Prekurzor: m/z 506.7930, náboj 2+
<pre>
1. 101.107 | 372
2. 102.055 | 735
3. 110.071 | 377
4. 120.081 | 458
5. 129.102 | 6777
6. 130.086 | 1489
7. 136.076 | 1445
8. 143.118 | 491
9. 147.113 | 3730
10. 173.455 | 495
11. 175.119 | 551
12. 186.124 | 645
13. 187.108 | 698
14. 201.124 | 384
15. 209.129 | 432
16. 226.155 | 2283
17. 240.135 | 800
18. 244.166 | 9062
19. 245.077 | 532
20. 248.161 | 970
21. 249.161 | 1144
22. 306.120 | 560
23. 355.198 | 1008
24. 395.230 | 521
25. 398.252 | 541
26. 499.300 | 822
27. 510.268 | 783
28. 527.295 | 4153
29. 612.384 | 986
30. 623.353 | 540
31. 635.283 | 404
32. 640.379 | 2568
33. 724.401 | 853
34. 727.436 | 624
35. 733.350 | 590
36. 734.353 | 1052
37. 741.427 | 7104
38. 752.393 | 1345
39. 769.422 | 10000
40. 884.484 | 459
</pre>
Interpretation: RLQELEPK
Estimated confidence: very high
Elemental formula: C44H77N13O14; Calculated mass: 1011.5713 Da; Error: +0.2 ppm; Share of listed intensity explained: 79%; Bonds covered: 5 of 7; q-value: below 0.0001; Protein: Glycerophosphodiester phosphodiesterase family protein (glpQ2, D5RDJ7); Residues: 151-158; Order not fixed by the main ion series: R1-Q3
What each peak is:
b(6): 769.422
y(2): 244.166
a(6): 741.427
y(1)-H2O: 129.102
b(4): 527.295
y(1): 147.113
b(5): 640.379
y(2)-H2O: 226.155
y(1)-NH3: 130.086
b(6)-NH3: 752.393
y(3)-H2O: 355.198
a(5): 612.384
a(4): 499.300
b(4)-NH3: 510.268
imm E: 102.055
b(3): 398.252
b(5)-NH3: 623.353
imm K: 101.107

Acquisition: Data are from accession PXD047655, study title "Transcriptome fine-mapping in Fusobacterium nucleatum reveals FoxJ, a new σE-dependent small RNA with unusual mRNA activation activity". organism=Fusobacterium nucleatum subsp. nucleatum ATCC 23726. Sample conditions: strain: ATCC 23726; material: cells; genome: NZ_CP028109.1. The sample was digested using trypsin. Precursors were fragmented using HCD; instrument: Orbitrap Fusion.